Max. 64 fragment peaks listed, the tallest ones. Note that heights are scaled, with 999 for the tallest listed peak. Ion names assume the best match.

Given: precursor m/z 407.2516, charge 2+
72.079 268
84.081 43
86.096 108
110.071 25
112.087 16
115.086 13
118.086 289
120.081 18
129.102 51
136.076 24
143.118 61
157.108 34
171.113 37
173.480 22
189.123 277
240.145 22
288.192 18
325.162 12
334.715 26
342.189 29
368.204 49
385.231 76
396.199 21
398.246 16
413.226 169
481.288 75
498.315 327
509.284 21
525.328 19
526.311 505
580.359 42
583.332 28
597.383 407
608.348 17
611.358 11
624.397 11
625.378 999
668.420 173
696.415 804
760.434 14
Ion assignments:
immonium V	72.08
immonium L/I	86.10
immonium R-NH3	112.09
y1	118.09
y2-H2O	171.11
y2	189.12
y3	288.19
b3-NH3	325.16
b3	342.19
a4	385.23
b4-NH3	396.20
prec-H2O 2+	398.25
b4	413.23
a5	498.32
b5-NH3	509.28
b5	526.31
a6	597.38
b6-NH3	608.35
b6	625.38
a7	668.42
b7	696.42
Peptide matches:
- RQGAIVAV, probability 0.99
Molecular formula: C35H64N12O10 | Precursor error: +2.2 ppm | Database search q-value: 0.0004 | Precursor neutral mass: 812.489 Da

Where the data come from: organism=Homo sapiens. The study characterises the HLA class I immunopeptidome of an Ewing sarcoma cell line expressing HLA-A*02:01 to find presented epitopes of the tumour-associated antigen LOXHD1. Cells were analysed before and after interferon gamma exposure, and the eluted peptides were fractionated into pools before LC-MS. The sample: run type: fraction series; strain: SK-N-MC expressing HLA-A*02:01; material: cells; health: Ewing sarcoma; treatment: untreated; extract: HLA class I peptides (bb7.2 immunoprecipitation); fraction: 5. Sample preparation did not include digestion with a protease. Run on Orbitrap Fusion.